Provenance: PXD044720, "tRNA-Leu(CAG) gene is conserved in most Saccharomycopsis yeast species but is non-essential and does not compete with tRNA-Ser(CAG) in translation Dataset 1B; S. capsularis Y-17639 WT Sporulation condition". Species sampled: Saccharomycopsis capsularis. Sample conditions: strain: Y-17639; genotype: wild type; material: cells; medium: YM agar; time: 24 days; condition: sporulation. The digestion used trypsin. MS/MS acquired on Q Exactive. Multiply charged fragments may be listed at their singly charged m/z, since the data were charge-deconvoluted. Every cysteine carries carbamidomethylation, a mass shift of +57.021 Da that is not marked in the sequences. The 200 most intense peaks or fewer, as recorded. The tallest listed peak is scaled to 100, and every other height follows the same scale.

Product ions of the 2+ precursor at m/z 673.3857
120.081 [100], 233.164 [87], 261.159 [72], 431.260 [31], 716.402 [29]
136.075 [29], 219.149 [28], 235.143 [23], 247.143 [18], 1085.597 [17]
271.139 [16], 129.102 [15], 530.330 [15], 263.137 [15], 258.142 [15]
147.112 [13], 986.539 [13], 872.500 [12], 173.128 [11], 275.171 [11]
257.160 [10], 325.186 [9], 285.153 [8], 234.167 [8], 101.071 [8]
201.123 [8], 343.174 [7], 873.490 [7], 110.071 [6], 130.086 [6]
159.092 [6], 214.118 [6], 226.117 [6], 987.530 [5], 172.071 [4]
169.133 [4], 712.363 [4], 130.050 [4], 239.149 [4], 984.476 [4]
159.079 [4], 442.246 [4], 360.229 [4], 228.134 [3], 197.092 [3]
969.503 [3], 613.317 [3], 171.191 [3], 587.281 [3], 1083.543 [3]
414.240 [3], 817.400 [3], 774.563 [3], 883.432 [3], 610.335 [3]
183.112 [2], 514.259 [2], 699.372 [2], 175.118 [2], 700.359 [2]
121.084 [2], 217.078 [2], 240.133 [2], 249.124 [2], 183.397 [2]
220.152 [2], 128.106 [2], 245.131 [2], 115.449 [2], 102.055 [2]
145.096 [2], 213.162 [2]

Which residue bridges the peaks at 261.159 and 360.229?
The spacing of 99.070 matches valine (V), whose residue mass is 99.068.

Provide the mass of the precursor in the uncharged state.
By the relation M = (m/z − 1.00728) × 2, M is 1344.757 Da.

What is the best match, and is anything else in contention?
IFVNGVWVGVQK (confidence 99%)

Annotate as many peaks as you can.
101.07 is Q immonium, 120.08 is F immonium, 121.08 is F immonium+i, 129.10 is y1-H2O, 130.09 is y1-NH3, 147.11 is y1, 159.09 is W immonium, 172.07 is internal NG, 214.12 is internal VN, 219.15 is internal FV-CO, 220.15 is internal FV-CO+i, 228.13 is internal VQ, 233.16 is a2, 234.17 is a2+i, 247.14 is internal FV, 257.16 is y2-H2O, 258.14 is y2-NH3, 261.16 is b2, 271.14 is internal VNG, 275.17 is y2, 285.15 is internal GVQ, 343.17 is internal GVW, 360.23 is b3, 414.24 is y4-NH3, 431.26 is y4, 442.25 is internal GVWV, 514.26 is b5-NH3, 530.33 is y5, 699.37 is y6-NH3, 716.40 is y6, 872.50 is y8, 969.50 is y9-NH3, 986.54 is y9, 1085.60 is y10

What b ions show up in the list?
b2 and b3.